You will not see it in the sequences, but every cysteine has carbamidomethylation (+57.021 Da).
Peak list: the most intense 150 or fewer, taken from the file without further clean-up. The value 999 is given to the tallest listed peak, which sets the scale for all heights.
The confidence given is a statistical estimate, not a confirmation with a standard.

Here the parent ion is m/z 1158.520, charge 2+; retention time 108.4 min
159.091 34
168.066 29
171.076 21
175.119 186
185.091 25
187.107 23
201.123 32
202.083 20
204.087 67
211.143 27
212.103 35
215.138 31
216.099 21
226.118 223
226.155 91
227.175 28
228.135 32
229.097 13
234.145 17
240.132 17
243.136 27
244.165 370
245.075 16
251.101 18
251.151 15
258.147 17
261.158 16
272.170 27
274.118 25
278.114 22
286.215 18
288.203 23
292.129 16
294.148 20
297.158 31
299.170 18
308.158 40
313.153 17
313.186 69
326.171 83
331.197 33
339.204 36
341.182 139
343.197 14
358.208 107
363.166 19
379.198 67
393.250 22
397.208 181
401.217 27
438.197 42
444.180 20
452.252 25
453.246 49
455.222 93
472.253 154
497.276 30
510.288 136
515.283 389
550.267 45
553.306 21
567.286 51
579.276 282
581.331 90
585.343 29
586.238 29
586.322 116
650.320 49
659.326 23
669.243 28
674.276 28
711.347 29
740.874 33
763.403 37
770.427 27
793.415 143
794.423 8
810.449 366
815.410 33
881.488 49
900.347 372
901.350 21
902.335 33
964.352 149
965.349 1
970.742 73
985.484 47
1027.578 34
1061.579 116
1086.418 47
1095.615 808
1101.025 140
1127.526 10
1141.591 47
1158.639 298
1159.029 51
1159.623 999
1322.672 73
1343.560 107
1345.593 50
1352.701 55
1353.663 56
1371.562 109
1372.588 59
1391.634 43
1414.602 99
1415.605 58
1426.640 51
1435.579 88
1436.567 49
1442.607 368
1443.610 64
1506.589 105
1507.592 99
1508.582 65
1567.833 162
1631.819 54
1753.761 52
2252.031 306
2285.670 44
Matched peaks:
mz,ion
244.165,y2 +PK
358.208,y3 +N
472.253,y4 +N
585.343,y5 +I
810.449,y7 +PQ
881.488,y8 +A
1352.701,y12
1101.025,y18^2
964.352,b7
1435.579,b11
1506.589,b12 +A
226.155,y2-H2O
341.182,y3-NH3
455.222,y4-NH3
793.415,y7-NH3
900.347,b7-CH4SO
1086.418,b9-CH4SO
1371.562,b11-CH4SO
1442.607,b12-CH4SO
274.118,a2
297.158,int(APQ)
339.204,int(PQI)
453.246,int(PQIN)
159.091,imm. W
794.423,y7-NH3+i
901.350,b7-CH4SO+i
965.349,b7+i
1443.610,b12-CH4SO+i
1507.592,b12+i
Top candidate: DWDREM(ox)DGEWVAPQINNPK 0.90
Modified residues: oxidation on M6
Bond coverage: 8 of 18
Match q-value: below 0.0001

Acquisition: The origin of the sample is Schistosoma mansoni. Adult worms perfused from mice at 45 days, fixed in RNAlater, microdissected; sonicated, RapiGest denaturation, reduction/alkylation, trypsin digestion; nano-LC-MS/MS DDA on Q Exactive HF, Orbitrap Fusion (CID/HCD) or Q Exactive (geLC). Conditions of this sample: material: male head; time: adult, 45 days after mouse infection; sex: male. Peptides were generated by digestion with trypsin.